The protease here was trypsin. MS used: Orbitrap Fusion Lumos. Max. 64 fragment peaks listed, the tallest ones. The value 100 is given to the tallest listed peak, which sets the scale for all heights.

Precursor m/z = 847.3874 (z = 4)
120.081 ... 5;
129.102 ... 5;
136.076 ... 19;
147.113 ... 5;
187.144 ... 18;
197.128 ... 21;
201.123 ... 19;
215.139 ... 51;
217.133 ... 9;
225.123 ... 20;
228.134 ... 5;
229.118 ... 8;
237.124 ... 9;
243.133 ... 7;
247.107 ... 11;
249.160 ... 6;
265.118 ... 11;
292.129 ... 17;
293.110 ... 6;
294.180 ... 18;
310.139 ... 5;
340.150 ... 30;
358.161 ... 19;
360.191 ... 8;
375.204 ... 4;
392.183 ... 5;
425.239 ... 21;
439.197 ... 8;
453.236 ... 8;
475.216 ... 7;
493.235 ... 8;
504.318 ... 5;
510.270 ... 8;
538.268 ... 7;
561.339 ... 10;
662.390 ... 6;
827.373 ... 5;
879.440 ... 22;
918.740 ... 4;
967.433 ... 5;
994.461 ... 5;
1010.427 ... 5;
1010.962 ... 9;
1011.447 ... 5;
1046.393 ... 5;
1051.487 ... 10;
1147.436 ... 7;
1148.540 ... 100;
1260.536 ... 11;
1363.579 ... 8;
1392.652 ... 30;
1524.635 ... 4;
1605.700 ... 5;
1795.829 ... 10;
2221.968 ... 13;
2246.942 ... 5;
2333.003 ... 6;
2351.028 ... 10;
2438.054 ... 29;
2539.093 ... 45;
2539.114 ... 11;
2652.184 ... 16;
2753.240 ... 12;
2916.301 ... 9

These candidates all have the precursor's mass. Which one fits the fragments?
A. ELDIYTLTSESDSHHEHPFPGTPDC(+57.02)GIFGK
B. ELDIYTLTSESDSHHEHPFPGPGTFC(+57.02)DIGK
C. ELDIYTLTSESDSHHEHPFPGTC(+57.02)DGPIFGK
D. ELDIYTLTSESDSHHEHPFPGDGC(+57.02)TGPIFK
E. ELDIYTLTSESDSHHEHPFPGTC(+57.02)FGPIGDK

Selected: D, ELDIYTLTSESDSHHEHPFPGDGC(+57.02)TGPIFK.

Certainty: 99%
Annotation:
Imm-F 120.081
y1-H2O 129.102
Imm-Y 136.076
y1 147.113
LD-CO internal 201.123
a2 215.139
b2-H2O 225.123
LD internal 229.118
YT-CO internal 237.124
b2 243.133
YT-H2O internal 247.107
YT internal 265.118
y2 294.180
b3-H2O 340.150
b3 358.161
DIY internal 392.183
b4-H2O 453.236
y4 504.318
y5 561.339
y6 662.390
y8 879.440
y9 994.461
y10 1051.487
y11 1148.540
y13 1392.652
y16 1795.829
y20 2221.968
y21-H2O 2333.003
y21 2351.028
y22 2438.054
y23 2539.093
y24 2652.184
y25 2753.240
y26 2916.301